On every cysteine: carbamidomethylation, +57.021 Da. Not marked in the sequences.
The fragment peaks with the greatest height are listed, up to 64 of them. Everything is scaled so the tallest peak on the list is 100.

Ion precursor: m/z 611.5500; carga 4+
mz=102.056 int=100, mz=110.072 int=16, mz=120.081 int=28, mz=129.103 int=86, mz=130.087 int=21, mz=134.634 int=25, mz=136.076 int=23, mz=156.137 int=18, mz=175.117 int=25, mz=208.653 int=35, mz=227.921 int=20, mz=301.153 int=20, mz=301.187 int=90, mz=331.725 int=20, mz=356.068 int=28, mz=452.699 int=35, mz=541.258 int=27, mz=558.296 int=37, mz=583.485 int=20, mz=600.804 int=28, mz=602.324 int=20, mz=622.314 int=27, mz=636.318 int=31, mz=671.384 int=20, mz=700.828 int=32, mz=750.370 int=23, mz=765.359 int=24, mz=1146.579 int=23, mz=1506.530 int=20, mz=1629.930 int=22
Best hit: NSKEERIDLDAEEENIQEGPK (0.90)
Elemental formula: C100H163N29O42 | Monoisotopic mass: 2442.1510 Da | Backbone bonds with an ion: 7 of 20 | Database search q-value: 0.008 | Source protein: Sodium/glucose cotransporter 1 (SLC5A1, P13866) | Location: 565-585
Marked peaks: 102.056 = imm E | 129.103 = y1-H2O | 130.087 = y1-NH3 | 301.187 = y3 | 541.258 = y5-NH3 | 558.296 = y5 | 600.804 = b10²⁺ | 636.318 = b11²⁺ | 671.384 = y6 | 700.828 = b12²⁺ | 765.359 = b13²⁺

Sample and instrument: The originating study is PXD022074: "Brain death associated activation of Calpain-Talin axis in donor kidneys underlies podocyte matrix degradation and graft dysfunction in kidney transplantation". The material is from Homo sapiens. Sample details: run type: fraction series; material: kidney cortex biopsy, pooled; fraction: gel slice 11. Proteolysis was carried out with trypsin. Data were collected on Q Exactive HF.